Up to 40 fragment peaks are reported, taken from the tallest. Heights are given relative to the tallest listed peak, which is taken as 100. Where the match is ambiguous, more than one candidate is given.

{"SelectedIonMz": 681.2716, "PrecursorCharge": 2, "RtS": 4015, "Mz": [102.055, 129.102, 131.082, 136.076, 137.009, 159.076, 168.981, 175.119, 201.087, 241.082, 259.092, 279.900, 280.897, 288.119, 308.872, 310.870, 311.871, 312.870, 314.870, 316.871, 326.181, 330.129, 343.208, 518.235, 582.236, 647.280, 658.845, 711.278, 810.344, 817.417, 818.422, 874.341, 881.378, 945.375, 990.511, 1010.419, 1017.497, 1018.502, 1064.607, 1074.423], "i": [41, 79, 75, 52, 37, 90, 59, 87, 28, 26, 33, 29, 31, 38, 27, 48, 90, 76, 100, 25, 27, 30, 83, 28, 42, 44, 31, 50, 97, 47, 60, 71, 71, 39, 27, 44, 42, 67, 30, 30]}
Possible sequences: {"SAEEAYEEMM[+15.9949]R": "50%", "SAEEAYEEM[+15.9949]MR": "45%"}
Ions assigned (top candidate): 810.344 y6-CH4SO, 159.076 b2, 175.119 y1, 131.082 a2, 874.341 y6, 881.378 y7-CH4SO, 136.076 imm Y, 711.278 y5, 1010.419 y8-CH4SO, 647.280 y5-CH4SO, 582.236 y4, 102.055 imm E, 945.375 y7, 288.119 b3, 330.129 AEE internal, 1074.423 y8, 518.235 y4-CH4SO

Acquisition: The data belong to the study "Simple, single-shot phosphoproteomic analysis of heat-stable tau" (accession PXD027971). The study covers Macaca mulatta and Rattus norvegicus. The sample: material: dorsolateral prefrontal cortex; time: 15.5 years of age; age group: young; extract: heat-stable fraction, total lysate (unenriched). Enzymatic digestion was performed using trypsin. Instrument used: Q Exactive.